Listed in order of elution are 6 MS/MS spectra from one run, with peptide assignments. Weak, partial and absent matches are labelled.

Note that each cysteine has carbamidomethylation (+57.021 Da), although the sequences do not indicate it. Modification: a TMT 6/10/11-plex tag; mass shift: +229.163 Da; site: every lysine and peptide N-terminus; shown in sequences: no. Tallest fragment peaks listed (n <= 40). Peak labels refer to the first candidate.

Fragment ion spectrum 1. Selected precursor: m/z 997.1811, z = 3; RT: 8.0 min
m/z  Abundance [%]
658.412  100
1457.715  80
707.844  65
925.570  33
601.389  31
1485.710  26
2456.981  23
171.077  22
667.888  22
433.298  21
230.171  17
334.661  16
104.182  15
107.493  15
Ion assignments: 433.298: y2 +GK, 601.389: y4 +PA, 658.412: y5 +G, 925.570: y8 +GPI, 667.888: y13++, 707.844: b13++, 1485.710: b14 +A, 1457.715: a14, 171.077: int(P[Oxidation]G), 230.171: tag ion
Rank 1: GDRGETGPSGTP[Oxidation]GAP[Oxidation]GPP[Oxidation]GAAGPIGPAGK
Posterior probability: 0.35

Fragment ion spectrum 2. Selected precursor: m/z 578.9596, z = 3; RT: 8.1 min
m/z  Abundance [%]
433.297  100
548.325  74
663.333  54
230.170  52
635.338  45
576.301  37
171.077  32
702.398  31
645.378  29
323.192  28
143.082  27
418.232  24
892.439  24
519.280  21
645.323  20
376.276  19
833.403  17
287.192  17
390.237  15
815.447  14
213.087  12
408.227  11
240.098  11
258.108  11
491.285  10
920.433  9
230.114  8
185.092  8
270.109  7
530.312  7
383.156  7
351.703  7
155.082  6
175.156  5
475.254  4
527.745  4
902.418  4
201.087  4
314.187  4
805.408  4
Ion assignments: 376.276: y1 +K, 433.297: y2 +G, 548.325: y3 +D, 645.378: y4 +P, 323.192: y4++, 702.398: y5 +G, 351.703: y5++, 815.447: y6 +P[Oxidation], 408.227: y6++, 287.192: b1 +G, 418.232: b2 +M, 519.280: b3 +T, 576.301: b4 +G, 663.333: b5 +S, 833.403: b7 +P[Oxidation]G, 920.433: b8 +S, 530.312: y3-H2O, 314.187: y4-H2O++, 645.323: b5-H2O, 902.418: b8-H2O, 390.237: a2, 491.285: a3, 635.338: a5, 805.408: a7, 892.439: a8, 143.082: int(P[Oxidation]G-CO), 155.082: int(GP), 171.077: int(P[Oxidation]G), 185.092: int(PD-CO), 201.087: int(SP[Oxidation]), 213.087: int(PD), 240.098: int(GSP[Oxidation]-H2O), 258.108: int(GSP[Oxidation]), 270.109: int(GPD), 383.156: int(P[Oxidation]GPD), 230.170: tag ion
Rank 1: GMTGSP[Oxidation]GSP[Oxidation]GPDGK
Posterior probability: 0.75

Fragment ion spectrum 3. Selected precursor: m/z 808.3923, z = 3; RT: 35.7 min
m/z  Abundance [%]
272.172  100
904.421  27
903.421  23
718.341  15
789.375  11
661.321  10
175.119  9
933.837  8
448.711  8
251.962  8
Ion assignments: 175.119: y1 +R, 272.172: y2 +P, 661.321: b4, 718.341: b5 +G, 789.375: b6 +A, 903.421: b7 +N, 904.421: b7 isotope
Rank 1: CAEAGANMIVSGSAVVSSDDPR picked at isotope +1
Posterior probability: 0.90
Elemental formula: C95[13C]4H165N28[15N]O37S2
Calculated mass: 2421.1467 Da
Share of listed intensity explained: 89%
Source protein: Ribulose-phosphate 3-epimerase (rpe, Q6PBW9)
Order not fixed by the main ion series: C1-A4, M8-D20

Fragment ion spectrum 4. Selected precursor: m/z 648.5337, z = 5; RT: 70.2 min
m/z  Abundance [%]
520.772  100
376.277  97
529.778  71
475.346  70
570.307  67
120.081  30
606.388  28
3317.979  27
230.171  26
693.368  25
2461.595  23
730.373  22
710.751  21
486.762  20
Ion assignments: 376.277: y1 +K, 475.346: y2 +V, 606.388: y3 +M, 730.373: b4, 529.778: b7++ +QLS, 693.368: b10++ +VVE, 520.772: b7-H2O++, 570.307: b8-H2O++, 120.081: immonium F, 230.171: tag ion
Rank 1: AYHEQLSVVEITNACFEPANQMVK picked at isotope +2
Posterior probability: 0.85
Elemental formula: C137[13C]8H228N34[15N]2O43S2
Calculated mass: 3235.6412 Da
Share of listed intensity explained: 86%
Source protein: Tubulin alpha chain (tuba7l, Q6GQM1)
Order not fixed by the main ion series: A1-E4, Q5-S7, V8-E10, I11-Q21

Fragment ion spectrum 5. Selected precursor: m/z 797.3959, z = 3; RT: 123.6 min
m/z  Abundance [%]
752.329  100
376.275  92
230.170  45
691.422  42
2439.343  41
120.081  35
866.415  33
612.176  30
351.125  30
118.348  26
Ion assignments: 376.275: y1 +K, 691.422: y4 +VTD, 752.329: b4, 120.081: immonium F, 230.170: tag ion
Rank 1: EYDDLIDEFMQAVTDK
Posterior probability: 0.60

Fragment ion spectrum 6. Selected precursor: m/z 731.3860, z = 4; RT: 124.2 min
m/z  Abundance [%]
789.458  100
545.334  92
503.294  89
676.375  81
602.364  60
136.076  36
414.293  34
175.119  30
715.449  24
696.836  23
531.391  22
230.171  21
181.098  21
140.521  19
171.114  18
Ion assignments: 175.119: y1 +R, 503.294: y4 +SQL, 602.364: y5 +V, 715.449: y6 +L, 414.293: b2 +AL, 545.334: b3 +M, 676.375: b4 +M, 789.458: b5 +L, 136.076: immonium Y, 230.171: tag ion
Rank 1: ALMMLPTIIADNAGYDSAELVSQLR picked at isotope +1
Posterior probability: 0.90
Elemental formula: C125[13C]4H214N31[15N]O40S2
Calculated mass: 2920.5241 Da
Share of listed intensity explained: 84%
Source protein: T-complex protein 1 subunit beta (cct2, Q6PBW6)
Order not fixed by the main ion series: A1-L2, P6-E19, S22-L24

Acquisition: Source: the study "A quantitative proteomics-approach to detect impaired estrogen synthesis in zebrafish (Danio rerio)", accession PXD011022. Species of origin: Danio rerio. Sample details: material: testis; time: 21 days exposure. The enzyme used for digestion was trypsin. What were the spectra measured on? Q Exactive.